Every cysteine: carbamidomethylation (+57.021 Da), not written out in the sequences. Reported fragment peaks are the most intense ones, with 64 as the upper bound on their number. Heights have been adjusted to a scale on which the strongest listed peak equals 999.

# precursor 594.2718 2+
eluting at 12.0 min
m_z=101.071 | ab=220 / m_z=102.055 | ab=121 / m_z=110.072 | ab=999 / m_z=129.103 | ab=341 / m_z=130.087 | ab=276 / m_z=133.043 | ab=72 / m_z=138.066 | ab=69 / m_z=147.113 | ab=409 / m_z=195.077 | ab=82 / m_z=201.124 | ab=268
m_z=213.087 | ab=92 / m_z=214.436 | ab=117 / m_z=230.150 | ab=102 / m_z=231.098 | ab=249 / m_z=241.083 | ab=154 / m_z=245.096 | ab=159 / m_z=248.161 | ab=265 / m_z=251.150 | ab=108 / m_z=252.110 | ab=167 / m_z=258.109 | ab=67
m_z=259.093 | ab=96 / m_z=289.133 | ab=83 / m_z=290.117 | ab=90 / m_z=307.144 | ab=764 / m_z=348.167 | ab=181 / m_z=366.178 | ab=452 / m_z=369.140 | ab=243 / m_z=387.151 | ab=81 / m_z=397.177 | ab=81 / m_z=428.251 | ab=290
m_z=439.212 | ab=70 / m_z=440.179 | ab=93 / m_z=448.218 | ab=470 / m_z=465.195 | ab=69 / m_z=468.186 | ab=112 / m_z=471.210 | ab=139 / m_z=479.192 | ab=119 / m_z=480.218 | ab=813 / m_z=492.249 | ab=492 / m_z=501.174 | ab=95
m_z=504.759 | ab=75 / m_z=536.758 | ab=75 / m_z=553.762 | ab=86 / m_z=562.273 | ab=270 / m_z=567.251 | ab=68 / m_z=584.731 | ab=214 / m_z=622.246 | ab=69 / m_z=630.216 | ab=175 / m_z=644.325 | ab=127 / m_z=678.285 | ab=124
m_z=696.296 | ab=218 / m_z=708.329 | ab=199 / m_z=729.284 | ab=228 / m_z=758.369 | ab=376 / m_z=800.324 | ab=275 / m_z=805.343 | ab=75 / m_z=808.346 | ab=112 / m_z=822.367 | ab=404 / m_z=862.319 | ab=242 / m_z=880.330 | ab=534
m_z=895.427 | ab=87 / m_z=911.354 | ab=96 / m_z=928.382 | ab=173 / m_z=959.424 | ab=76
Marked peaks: 147.113 y1, 248.161 y2, 492.249 y4, 708.329 y6, 822.367 y7, 959.424 y8, 536.758 y9^2, 366.178 b3, 480.218 b4, 567.251 b5, 696.296 b6, 397.177 b7^2, 129.103 y1-18, 130.087 y1-17, 230.150 y2-18, 428.251 y4-64, 644.325 y6-64, 758.369 y7-64, 805.343 y7-17, 895.427 y8-64, 471.210 y8-18^2, 504.759 y9-64^2, 348.167 b3-18, 678.285 b6-18, 201.124 a2, 562.273 prec-64^2, 245.096 int. PM(ox), 251.150 int. LH, 252.110 int. HN, 468.186 int. HNSE, 102.055 immonium E, 110.072 immonium H
Best match: DLHNSEPM(ox)TK
Est. probability: 0.99
Formula: C48H78N14O19S | Theoretical neutral mass: 1186.5288 Da | Error: +0.2 ppm | Matched intensity: 59% | Cleavages seen: 9 of 9 | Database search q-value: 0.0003 | Measured neutral mass: 1186.529 Da | Residues the ladder does not order: none

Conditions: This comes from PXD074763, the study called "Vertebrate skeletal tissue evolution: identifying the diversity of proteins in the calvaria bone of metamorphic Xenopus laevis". Origin (species): Xenopus laevis. The sample: material: calvaria bone (frontoparietal); time: stage NF60 (metamorphic tadpole). Enzymatic digestion was performed using trypsin. Instrument used: Q Exactive HF-X. Fragmentation used: HCD.